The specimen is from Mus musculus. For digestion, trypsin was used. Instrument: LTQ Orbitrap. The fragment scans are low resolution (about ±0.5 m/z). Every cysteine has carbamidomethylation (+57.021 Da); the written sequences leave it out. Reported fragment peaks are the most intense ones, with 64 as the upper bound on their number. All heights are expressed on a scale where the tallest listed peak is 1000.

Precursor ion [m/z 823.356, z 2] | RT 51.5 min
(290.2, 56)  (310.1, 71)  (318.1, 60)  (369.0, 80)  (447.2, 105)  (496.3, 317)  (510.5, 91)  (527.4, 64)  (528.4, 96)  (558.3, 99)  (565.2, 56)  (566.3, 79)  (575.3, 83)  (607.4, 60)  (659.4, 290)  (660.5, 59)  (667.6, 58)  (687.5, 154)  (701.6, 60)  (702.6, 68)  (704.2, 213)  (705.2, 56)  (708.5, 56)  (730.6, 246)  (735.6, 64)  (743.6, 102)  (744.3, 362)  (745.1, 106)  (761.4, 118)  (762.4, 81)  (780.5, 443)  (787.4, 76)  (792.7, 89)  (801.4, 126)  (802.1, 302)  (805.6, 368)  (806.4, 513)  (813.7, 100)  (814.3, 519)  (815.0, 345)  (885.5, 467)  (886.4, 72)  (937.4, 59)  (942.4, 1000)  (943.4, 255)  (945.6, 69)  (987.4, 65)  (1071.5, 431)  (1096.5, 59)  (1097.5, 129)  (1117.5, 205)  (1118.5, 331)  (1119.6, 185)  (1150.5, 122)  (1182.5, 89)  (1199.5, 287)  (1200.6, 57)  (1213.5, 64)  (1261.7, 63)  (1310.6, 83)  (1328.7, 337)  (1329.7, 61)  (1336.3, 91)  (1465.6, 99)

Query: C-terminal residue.
Arginine, symbol R.

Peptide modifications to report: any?
Modified: yes (a heavy SILAC label on R12).

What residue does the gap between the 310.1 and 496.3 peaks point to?
The residue matching the gap of 186.2 is tryptophan (W), residue mass 186.1.

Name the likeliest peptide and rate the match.
WMEQEGPEYWER[Label:13C(6)]
Match probability: 0.99
Other contenders: none in contention

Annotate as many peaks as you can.
y7 942.4, precursor-H2O(2+) 814.3, y6 885.5, y8 1071.5, b6-NH3 744.3, y10 1328.7, y3 496.3, y4 659.4, y9 1199.5, y7 M+1 943.4, y11(2+) 730.6, b9 1150.5, b6 761.4, b6-NH3 M+1 745.1, b3 447.2, b4-NH3 558.3, b11 1465.6, y9-NH3 1182.5, b4 575.3, y10-H2O 1310.6, y6 M+1 886.4, y2 310.1, b8 987.4, y8-H2O(2+) 527.4, y10 M+1 1329.7, b2 318.1, y4 M+1 660.5, y9 M+1 1200.6, a2 290.2

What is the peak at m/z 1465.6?
m/z 1465.6 represents b11, namely the first 11 residues (WMEQEGPEYWE), charge 1+.

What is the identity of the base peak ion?
m/z 942.4 represents y7, namely the last 7 residues (GPEYWER), charge 1+.